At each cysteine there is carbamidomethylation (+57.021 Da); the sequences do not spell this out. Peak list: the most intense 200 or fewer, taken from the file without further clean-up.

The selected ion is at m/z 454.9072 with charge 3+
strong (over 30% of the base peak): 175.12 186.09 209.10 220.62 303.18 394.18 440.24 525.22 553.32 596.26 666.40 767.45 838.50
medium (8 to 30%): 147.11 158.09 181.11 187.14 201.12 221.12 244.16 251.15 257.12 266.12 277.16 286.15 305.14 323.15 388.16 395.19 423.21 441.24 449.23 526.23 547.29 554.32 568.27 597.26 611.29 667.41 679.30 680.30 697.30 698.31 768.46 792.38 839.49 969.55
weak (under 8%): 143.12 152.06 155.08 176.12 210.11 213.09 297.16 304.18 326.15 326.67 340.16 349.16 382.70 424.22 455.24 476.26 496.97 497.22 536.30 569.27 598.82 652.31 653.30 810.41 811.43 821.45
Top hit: HANAMATLLHQR [0.99]
Molecular formula: C57H95N21O16S | Calculated mass: 1361.6986 Da | Precursor error: +0.8 ppm | Explained intensity: 82% | Cleavages seen: 10 of 11 | Protein: L-threonine aldolase (ltaA, Q1LQ81) | Location: 267-278 | Neutral mass: 1361.700 Da | Order not shown by the fragments: H1-A2
Identified fragments: y1-NH3 (158.09), y1 (175.12), y1 13C (176.12), a2 (181.11), internal-AN (186.09), b2 (209.10), b2 13C (210.11), y3++ (220.62), y3++ 13C (221.12), internal-LH (251.15), internal-ANA (257.12), internal-HQ (266.12), y4++ (277.16), y2-NH3 (286.15), y2 (303.18), y2 13C (304.18), b3-H2O (305.14), b3 (323.15), b7++ (349.16), internal-ANAM (388.16), b4 (394.18), b4 13C (395.19), y3-NH3 (423.21), y3-NH3 13C (424.22), y3 (440.24), y3 13C (441.24), prec-NH3+++ (449.23), y8-H2O++ (476.26), b5 (525.22), b5 13C (526.23), y4-NH3 (536.30), y4 (553.32), y4 13C (554.32), a6 (568.27), a6 13C (569.27), b6 (596.26), b6 13C (597.26), y5 (666.40), y5 13C (667.41), b7-H2O (679.30), b7-H2O 13C (680.30), b7 (697.30), b7 13C (698.31), y6 (767.45), y6 13C (768.46), b8-H2O (792.38)

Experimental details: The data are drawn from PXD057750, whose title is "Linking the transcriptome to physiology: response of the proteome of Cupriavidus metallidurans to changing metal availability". The material is from Cupriavidus metallidurans CH34. Protease for the digest: trypsin. MS2 spectra: HCD, acquired on Orbitrap Exploris 480.